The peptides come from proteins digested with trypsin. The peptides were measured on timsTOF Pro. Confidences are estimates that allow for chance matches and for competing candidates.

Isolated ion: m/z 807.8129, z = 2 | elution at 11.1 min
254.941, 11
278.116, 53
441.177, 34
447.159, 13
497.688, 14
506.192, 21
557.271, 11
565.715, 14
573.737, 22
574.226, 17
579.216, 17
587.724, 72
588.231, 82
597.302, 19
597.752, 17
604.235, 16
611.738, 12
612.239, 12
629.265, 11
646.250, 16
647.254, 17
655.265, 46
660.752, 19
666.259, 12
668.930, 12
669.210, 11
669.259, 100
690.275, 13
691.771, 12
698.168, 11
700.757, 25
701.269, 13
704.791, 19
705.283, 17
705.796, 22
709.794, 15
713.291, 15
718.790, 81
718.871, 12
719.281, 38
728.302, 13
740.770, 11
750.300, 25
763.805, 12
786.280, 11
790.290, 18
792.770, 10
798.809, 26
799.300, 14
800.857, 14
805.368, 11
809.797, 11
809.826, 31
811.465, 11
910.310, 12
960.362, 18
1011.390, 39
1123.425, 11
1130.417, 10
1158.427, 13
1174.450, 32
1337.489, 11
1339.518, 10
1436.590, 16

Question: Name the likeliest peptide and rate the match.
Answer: DVSC(+57.02)SHSHTYYVC(+57.02) (confidence 98%)

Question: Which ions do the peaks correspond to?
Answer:
278.116,y2
441.177,y3
506.192,b9²⁺
587.724,b10²⁺
588.231,b10²⁺ M+1
604.235,y4
669.259,b11²⁺
691.771,y11-H2O²⁺
700.757,y11²⁺
705.283,y5
709.794,b12-H2O²⁺
718.790,b12²⁺
750.300,y12²⁺
798.809,precursor-H2O²⁺
799.300,precursor-NH3²⁺
1011.390,b9
1174.450,b10
1337.489,b11
1436.590,b12

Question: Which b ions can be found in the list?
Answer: b9, b10, b11 and b12.

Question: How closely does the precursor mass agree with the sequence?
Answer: The deviation from the calculated m/z of 807.8192 is -7.8 ppm.

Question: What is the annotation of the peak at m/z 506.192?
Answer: mz=506.192; ion=b9²⁺; description=the first 9 residues (DVSCSHSHT), charge 2+